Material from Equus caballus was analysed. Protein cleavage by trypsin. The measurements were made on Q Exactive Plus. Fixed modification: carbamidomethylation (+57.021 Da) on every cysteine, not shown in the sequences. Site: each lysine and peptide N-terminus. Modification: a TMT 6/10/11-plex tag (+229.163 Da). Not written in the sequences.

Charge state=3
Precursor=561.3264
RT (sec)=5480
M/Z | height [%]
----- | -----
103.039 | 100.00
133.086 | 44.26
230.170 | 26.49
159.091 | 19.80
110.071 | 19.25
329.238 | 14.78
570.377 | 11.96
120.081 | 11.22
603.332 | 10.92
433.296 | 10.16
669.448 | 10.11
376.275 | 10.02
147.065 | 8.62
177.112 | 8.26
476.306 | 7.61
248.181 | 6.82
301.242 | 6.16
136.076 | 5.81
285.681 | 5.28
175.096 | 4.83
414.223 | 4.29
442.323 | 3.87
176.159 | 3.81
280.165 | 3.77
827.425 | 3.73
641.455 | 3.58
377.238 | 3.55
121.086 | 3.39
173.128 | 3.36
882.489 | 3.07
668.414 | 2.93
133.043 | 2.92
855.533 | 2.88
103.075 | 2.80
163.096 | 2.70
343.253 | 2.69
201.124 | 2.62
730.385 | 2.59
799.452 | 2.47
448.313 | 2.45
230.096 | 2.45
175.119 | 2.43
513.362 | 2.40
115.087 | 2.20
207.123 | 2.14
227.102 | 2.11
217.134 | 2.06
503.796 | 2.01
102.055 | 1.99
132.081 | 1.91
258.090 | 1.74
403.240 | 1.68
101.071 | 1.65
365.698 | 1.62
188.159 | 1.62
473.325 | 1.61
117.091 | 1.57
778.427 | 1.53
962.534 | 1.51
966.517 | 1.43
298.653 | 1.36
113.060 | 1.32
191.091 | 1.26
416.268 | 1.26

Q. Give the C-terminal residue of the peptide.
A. Residue: lysine (K).

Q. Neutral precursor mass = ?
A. Applying (m/z − 1.00728) × 3 yields 1680.957 Da.

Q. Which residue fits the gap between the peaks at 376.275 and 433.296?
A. For a gap of 57.021, the match is glycine (G), with residue mass 57.021.

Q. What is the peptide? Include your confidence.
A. VLAGVWPCHGK, 0.99

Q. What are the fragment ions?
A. 230.170 -> intact tag, 159.091 -> W immonium, 110.071 -> H immonium, 329.238 -> b1, 570.377 -> b4, 433.296 -> y2, 669.448 -> b5, 376.275 -> y1, 301.242 -> a1, 285.681 -> y3++, 414.223 -> y5++, 442.323 -> b2, 641.455 -> a5, 133.043 -> C(cam) immonium, 855.533 -> b6, 730.385 -> y4, 513.362 -> b3, 365.698 -> y4++, 416.268 -> y2-NH3

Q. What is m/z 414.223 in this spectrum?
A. The peak at m/z 414.223 is y5++: the last 5 residues (PCHGK), charge 2+.